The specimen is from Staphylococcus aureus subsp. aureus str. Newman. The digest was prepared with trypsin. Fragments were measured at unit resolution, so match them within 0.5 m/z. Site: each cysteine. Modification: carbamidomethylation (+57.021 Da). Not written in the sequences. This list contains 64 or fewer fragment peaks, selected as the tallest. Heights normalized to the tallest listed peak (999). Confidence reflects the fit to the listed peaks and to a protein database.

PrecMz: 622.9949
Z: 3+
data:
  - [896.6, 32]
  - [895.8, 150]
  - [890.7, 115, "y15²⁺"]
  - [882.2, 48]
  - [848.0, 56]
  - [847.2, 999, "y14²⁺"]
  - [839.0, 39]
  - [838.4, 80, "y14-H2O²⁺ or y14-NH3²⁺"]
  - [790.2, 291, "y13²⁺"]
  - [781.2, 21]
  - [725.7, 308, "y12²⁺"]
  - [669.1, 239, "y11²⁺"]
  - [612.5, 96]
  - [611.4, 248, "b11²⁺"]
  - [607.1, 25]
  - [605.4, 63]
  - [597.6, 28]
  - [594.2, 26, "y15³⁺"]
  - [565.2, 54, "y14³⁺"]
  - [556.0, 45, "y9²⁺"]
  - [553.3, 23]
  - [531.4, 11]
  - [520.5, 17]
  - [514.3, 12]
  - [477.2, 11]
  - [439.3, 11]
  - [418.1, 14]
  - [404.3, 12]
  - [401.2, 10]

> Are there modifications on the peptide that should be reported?
Nope.

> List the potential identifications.
SSNELLLATEYLEKEK 99%

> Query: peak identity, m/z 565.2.
The signal at m/z 565.2 is annotated y14³⁺: the last 14 residues (NELLLATEYLEKEK), charge 3+.

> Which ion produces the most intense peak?
mz=847.2; ion=y14²⁺; description=the last 14 residues (NELLLATEYLEKEK), charge 2+